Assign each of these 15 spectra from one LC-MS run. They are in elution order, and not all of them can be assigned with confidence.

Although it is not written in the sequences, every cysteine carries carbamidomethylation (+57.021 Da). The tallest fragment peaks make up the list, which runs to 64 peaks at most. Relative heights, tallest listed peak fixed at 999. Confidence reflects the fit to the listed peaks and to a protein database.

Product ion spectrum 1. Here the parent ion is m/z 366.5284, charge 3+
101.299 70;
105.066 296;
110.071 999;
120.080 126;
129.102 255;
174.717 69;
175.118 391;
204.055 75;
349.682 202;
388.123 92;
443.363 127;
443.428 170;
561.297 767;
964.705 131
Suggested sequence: no confident match
Precursor neutral mass: 1096.563 Da

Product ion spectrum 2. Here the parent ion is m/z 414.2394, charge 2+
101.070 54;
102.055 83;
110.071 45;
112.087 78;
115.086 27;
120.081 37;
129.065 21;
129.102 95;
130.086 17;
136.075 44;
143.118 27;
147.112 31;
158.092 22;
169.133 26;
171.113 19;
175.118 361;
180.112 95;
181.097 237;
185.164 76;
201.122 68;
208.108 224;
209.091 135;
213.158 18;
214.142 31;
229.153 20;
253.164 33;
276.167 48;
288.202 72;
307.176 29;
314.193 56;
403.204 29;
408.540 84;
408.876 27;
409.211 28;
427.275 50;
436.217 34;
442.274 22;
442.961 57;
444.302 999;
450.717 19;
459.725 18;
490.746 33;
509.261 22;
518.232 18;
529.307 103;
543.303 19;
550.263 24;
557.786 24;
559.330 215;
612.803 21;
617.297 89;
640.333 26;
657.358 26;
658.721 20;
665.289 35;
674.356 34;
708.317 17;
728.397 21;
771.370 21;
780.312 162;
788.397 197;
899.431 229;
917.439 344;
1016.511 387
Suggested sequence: QAVSGPLR (50%); none of these (50%)
Precursor neutral mass: 826.464 Da
Annotated peaks: 101.070 a1, 112.087 imm R-NH3, 158.092 y1-NH3, 175.118 y1, 288.202 y2, 442.274 y4, 529.307 y5
Another precursor seems to contribute: QPVENDDLRR, 3+, precursor 414.55. Ions: 444.302 y3, 559.330 y4, 674.356 y5, 788.397 y6, 917.439 y7, 1016.511 y8

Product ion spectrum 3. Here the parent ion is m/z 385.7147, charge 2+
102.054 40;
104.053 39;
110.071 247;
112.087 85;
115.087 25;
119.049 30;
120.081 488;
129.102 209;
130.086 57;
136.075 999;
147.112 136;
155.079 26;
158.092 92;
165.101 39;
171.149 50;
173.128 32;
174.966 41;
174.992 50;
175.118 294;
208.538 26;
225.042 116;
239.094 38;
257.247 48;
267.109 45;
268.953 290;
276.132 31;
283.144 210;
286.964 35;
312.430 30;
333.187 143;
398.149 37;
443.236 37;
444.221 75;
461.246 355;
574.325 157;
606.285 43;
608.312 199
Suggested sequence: unidentified
Precursor neutral mass: 769.415 Da

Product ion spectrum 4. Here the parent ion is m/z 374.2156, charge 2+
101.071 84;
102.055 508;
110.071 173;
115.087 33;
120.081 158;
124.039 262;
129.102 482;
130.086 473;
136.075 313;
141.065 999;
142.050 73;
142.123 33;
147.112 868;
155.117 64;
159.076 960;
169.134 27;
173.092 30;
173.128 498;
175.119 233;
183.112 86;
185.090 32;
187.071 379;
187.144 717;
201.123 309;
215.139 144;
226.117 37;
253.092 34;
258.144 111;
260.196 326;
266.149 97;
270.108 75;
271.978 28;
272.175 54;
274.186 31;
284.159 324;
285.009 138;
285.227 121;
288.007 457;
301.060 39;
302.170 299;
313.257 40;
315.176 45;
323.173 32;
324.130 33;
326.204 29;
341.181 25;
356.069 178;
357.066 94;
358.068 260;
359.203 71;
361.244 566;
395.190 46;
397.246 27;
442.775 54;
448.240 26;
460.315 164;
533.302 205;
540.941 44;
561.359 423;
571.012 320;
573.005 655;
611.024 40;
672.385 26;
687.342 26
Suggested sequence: GETVTIK (85%); none of these (15%)
Share of listed intensity explained: 44%
Cleavages seen: 5 of 6
Precursor neutral mass: 746.417 Da
Annotated peaks: 102.055 imm E, 129.102 y1-H2O, 130.086 y1-NH3, 147.112 y1, 159.076 a2, 187.071 b2, 260.196 y2, 270.108 b3-H2O, 272.175 y5-H2O²⁺, 284.159 int. TVT-H2O, 302.170 int. TVT, 361.244 y3, 460.315 y4, 561.359 y5, 672.385 y6-H2O

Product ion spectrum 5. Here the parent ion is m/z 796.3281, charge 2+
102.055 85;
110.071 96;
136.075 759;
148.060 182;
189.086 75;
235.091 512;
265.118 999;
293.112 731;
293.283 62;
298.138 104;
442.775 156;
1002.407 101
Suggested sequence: YEAPEAHTGNGETSE (90%)
Share of listed intensity explained: 94%
Cleavages seen: 4 of 14
Precursor neutral mass: 1590.642 Da
Annotated peaks: 102.055 imm E, 110.071 imm H, 136.075 imm Y, 148.060 y1, 189.086 int. TS, 235.091 y2, 265.118 a2, 293.112 b2, 298.138 int. EAP, 1002.407 y10

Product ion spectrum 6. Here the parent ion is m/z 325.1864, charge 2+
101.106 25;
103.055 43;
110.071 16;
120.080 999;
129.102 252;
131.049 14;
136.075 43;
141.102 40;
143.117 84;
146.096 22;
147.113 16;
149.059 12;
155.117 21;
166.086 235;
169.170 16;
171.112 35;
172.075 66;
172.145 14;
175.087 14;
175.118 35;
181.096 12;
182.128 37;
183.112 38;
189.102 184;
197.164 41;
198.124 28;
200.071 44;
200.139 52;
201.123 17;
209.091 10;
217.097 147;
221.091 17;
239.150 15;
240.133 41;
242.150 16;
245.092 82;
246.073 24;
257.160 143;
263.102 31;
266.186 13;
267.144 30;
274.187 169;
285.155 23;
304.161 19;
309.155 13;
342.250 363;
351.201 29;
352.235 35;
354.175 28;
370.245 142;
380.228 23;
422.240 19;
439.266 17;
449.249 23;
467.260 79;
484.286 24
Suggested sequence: unknown
Precursor neutral mass: 648.358 Da

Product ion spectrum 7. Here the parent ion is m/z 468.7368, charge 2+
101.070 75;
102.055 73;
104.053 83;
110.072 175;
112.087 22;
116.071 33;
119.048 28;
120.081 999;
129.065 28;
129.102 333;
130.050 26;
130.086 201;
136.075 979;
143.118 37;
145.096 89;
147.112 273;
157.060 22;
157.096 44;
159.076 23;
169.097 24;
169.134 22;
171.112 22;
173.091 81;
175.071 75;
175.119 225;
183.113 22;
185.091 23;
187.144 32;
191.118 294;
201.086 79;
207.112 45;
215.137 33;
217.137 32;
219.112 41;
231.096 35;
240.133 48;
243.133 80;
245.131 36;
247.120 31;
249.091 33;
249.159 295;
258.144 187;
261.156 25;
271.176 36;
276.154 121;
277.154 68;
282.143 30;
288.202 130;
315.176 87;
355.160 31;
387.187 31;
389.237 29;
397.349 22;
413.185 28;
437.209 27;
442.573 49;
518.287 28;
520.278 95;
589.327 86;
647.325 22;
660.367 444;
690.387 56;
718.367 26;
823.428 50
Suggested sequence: AFAELEEK (80%); none of these (20%)
Precursor neutral mass: 935.459 Da
Annotated peaks: 102.055 imm E, 120.081 imm F, 129.102 y1-H2O, 130.086 y1-NH3, 147.112 y1, 191.118 a2, 219.112 b2, 258.144 y2-H2O, 276.154 y2, 387.187 y3-H2O, 518.287 y4, 647.325 y5, 718.367 y6
Another precursor seems to contribute: LYAATELR, 2+, precursor 468.76. Ions: 175.119 y1, 277.154 b2, 288.202 y2, 520.278 b5, 589.327 y5, 660.367 y6, 823.428 y7

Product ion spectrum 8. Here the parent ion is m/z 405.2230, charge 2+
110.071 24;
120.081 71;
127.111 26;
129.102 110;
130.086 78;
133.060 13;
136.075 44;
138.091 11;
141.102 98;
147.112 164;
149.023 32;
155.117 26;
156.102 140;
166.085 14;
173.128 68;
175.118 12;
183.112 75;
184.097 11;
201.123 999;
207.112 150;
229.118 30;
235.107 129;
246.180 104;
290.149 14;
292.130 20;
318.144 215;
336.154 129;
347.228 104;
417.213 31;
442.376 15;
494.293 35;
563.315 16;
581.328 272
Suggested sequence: DISFTVK (90%)
Share of listed intensity explained: 79%
Cleavages seen: 5 of 6
Precursor neutral mass: 808.431 Da
Annotated peaks: 120.081 imm F, 129.102 y1-H2O, 130.086 y1-NH3, 147.112 y1, 201.123 a2, 207.112 int. SF-CO, 229.118 b2, 235.107 int. SF, 246.180 y2, 318.144 int. SFT-H2O, 336.154 int. SFT, 347.228 y3, 494.293 y4, 563.315 y5-H2O, 581.328 y5

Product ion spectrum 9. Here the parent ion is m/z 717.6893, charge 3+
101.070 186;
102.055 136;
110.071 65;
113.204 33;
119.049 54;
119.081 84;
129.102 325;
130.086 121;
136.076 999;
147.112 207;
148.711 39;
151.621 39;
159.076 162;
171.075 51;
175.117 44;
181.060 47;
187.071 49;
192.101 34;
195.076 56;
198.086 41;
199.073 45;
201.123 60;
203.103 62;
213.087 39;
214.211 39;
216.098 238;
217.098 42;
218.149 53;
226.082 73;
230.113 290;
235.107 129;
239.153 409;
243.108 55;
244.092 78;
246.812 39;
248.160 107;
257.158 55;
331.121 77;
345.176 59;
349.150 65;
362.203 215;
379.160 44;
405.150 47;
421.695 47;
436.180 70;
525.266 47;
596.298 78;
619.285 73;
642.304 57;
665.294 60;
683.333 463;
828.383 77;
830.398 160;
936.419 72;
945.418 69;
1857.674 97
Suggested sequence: no confident match
Precursor neutral mass: 2150.046 Da

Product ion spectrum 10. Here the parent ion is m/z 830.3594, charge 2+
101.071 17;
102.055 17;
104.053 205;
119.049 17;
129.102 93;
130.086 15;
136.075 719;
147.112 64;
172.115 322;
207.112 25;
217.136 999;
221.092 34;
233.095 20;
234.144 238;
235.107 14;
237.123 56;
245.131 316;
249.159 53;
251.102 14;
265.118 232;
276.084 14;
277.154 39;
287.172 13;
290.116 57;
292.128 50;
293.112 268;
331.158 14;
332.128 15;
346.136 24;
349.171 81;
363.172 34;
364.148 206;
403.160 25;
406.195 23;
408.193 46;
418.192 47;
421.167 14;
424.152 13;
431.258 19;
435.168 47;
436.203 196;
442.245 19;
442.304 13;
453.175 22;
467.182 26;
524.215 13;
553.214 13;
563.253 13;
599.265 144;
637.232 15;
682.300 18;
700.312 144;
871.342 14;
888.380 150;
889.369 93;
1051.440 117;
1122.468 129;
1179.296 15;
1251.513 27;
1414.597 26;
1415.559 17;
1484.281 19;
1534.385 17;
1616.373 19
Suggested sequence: MIYEAYGMTYSDSK picked at isotope +1 (90%)
Share of listed intensity explained: 86%
Cleavages seen: 11 of 13
Precursor neutral mass: 1658.704 Da (M+1 peak)
Annotated peaks: 102.055 imm E, 104.053 imm M, 129.102 y1-H2O, 130.086 y1-NH3, 136.075 imm Y, 147.112 y1, 207.112 int. AY-CO, 217.136 a2, 221.092 int. YG, 233.095 int. MT, 234.144 y2, 235.107 int. AY, 237.123 int. TY-CO, 245.131 b2, 249.159 int. IY-CO, 251.102 int. YS, 265.118 int. TY, 277.154 int. IY, 290.116 int. GMT, 292.128 int. AYG, 293.112 int. YE, 331.158 y3-H2O, 346.136 int. YEA-H2O, 349.171 y3, 364.148 int. YEA, 406.195 int. IYE, 408.193 b3, 418.192 y4-H2O, 421.167 int. EAYG, 436.203 y4, 453.175 int. YGMT, 599.265 y5, 682.300 y6-H2O, 700.312 y6, 871.342 y8-NH3, 888.380 y8, 1051.440 y9, 1122.468 y10, 1251.513 y11, 1414.597 y12

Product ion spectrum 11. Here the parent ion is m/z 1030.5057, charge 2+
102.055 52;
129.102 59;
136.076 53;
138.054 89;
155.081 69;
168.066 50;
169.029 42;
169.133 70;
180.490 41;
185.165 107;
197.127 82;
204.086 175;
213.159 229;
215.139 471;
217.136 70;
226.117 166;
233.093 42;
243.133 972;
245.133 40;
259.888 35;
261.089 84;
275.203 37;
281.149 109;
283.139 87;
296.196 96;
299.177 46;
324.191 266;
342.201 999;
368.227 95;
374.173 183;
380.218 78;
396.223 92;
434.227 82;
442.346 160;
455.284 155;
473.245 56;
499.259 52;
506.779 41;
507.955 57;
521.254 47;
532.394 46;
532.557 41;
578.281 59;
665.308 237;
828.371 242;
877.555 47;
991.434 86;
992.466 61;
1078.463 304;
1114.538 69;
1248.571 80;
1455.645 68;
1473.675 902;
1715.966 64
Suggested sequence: not identified
Precursor neutral mass: 2058.997 Da

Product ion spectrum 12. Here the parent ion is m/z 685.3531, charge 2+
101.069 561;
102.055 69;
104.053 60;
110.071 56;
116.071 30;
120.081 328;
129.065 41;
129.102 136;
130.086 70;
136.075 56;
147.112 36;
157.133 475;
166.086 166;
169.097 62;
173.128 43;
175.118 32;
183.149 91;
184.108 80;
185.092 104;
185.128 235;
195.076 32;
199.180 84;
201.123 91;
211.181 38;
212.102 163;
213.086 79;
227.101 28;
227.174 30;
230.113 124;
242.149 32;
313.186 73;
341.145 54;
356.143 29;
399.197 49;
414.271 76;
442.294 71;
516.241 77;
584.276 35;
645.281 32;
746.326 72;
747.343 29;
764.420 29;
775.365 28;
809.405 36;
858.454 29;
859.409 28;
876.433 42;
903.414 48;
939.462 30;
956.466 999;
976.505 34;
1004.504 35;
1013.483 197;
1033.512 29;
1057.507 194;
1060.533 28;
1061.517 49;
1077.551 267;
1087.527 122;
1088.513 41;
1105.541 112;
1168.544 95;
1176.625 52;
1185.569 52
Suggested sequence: unassigned
Precursor neutral mass: 1368.692 Da

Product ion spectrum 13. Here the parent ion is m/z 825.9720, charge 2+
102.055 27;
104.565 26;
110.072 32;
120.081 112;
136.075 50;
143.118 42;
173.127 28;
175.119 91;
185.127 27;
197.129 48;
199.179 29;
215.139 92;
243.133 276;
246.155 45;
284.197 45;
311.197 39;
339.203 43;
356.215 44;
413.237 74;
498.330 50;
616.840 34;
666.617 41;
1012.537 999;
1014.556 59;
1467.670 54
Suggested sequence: LELLGIPVAAELQER (45%); none of these (55%)
Precursor neutral mass: 1649.929 Da
Annotated peaks: 102.055 imm E, 175.119 y1, 197.129 int. PV, 215.139 a2, 243.133 b2, 284.197 int. LLG, 339.203 int. PVAA, 356.215 b3, 413.237 int. ELLG, 1012.537 y9

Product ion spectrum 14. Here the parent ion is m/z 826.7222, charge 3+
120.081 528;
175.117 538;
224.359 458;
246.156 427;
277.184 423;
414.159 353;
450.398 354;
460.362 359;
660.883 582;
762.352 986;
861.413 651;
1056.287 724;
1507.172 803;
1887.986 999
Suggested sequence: no confident match
Precursor neutral mass: 2477.145 Da

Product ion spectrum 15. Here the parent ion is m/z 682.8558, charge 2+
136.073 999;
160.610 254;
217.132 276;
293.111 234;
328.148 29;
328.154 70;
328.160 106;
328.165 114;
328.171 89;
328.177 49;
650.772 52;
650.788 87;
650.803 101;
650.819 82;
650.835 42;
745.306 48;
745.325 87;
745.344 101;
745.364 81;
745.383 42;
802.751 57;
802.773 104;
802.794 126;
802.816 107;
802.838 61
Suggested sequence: not identified
Precursor neutral mass: 1363.697 Da

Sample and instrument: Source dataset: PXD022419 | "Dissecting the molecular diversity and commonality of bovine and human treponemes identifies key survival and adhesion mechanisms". Sample conditions: material: cell pellet. Peptides were produced with trypsin as the protease. Measurements were performed with Q Exactive as the instrument.